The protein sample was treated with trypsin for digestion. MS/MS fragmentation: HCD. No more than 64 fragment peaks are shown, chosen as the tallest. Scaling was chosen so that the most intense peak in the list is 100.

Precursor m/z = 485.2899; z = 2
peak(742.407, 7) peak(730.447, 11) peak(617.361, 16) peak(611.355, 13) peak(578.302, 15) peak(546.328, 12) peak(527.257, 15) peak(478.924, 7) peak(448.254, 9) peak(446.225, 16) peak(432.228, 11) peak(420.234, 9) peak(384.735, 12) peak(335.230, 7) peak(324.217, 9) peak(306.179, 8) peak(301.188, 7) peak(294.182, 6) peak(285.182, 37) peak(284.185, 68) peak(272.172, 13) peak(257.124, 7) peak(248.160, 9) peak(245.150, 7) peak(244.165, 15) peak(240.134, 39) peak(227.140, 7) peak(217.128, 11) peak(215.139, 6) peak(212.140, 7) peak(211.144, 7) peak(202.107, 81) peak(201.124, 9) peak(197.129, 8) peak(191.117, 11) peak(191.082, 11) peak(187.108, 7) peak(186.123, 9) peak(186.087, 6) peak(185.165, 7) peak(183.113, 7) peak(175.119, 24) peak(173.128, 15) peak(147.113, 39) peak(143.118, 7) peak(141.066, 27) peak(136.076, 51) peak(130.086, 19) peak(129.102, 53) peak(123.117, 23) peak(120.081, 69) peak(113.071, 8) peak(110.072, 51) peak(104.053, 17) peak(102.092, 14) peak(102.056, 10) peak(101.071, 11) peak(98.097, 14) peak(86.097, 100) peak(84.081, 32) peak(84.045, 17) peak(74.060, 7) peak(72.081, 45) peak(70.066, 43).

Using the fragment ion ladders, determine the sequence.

The precursor appears at m/z 485.2899 with charge 2+; its neutral mass is 968.565 Da.

y series, read from the C-terminus, beginning at water plus a proton (19.018):
y1 147.113: +128.095 = K
y2 248.160: +101.047 = T
y(n) 546.328: +298.168 = an unresolved gap
y(n) 617.361: +71.033 = A
y(n) 730.447: +113.086 = L/I
From the final y ion to the whole peptide (MH+): 239.13 = an unresolved gap

b-ion ladder, read starting at the N-terminus, from a single proton (1.007):
b1 84.045: +83.038 = G with the terminal +26.02
b2 141.066: +57.021 = G
b3 240.134: +99.068 = V

Partial sequence: [+26.0157]-GGVLA<298.168>TK. Read L as L or I.

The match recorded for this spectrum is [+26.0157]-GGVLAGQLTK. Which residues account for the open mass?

GQL weighs 298.164, for the gap of 298.168.
The whole peptide comes to 968.565 Da, against 968.565 measured.

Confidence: fairly confident, 85%
Fragment matches: 86.10 -> immonium L/I; 129.10 -> y1-H2O; 72.08 -> immonium V; 240.13 -> b3; 147.11 -> y1; 84.08 -> immonium K-NH3; 141.07 -> b2; 130.09 -> y1-NH3; 84.05 -> b1; 617.36 -> y6; 546.33 -> y5; 101.07 -> immonium Q; 730.45 -> y7; 248.16 -> y2; 113.07 -> a2; 212.14 -> a3; 74.06 -> immonium T; 257.12 -> internal AGQ